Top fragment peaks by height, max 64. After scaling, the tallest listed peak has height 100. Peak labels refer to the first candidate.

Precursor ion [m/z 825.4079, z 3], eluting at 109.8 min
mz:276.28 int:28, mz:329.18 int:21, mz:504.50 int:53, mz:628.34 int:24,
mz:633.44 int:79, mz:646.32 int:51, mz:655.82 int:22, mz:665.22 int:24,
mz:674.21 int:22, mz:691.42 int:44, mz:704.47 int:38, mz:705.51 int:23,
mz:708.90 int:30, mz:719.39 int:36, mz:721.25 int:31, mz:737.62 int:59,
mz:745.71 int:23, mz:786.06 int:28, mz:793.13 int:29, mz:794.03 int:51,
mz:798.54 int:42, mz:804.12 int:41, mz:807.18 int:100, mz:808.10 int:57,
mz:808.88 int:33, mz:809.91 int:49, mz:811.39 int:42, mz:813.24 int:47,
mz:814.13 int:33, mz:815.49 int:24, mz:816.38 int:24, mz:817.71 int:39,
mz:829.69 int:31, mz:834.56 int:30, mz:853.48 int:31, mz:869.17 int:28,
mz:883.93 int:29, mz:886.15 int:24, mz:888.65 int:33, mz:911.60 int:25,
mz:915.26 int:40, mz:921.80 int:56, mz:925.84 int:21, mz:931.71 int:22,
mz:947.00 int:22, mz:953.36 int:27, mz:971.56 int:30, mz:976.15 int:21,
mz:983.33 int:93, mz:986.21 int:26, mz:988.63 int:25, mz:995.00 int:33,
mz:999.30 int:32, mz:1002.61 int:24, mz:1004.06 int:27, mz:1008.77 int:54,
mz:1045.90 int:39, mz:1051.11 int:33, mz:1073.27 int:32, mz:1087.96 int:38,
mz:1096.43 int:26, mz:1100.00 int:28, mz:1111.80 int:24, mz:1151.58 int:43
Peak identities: 276.28 [y2 +TR], 504.50 [y4 +DL], 633.44 [y5 +E], 704.47 [y6 +A], 817.71 [y7 +L], 888.65 [y8 +A], 809.91 [y15++], 915.26 [y17++ +PL], 646.32 [b6], 737.62 [b14++], 794.03 [b15++ +L], 829.69 [b16++ +A], 886.15 [b17++ +L], 921.80 [b18++ +A], 986.21 [b19++ +E], 1100.00 [b21++ +DL], 628.34 [b6-H2O], 988.63 [a9]
Hits:
* AAVMSWPLC(cam)EAADALALAEDLTR [0.90]
PTMs: carbamidomethylation on C9
Formula: C107H172N28O35S2
Theoretical neutral mass: 2473.1981 Da
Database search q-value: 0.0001
Protein: Aminotransferase class I/classII large domain-containing protein (Tb10.70.4120, Q38BR5)
Residues whose order the peaks leave open: A1-W6, P7-L8, C9-A14, D20-L21, T22-R23

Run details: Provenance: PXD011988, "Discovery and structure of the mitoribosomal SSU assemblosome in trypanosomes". Sample organism: Trypanosoma brucei brucei TREU927. The protease used was trypsin. Acquired on LTQ Orbitrap Elite. MS2 resolution: low (0.5 m/z tolerance).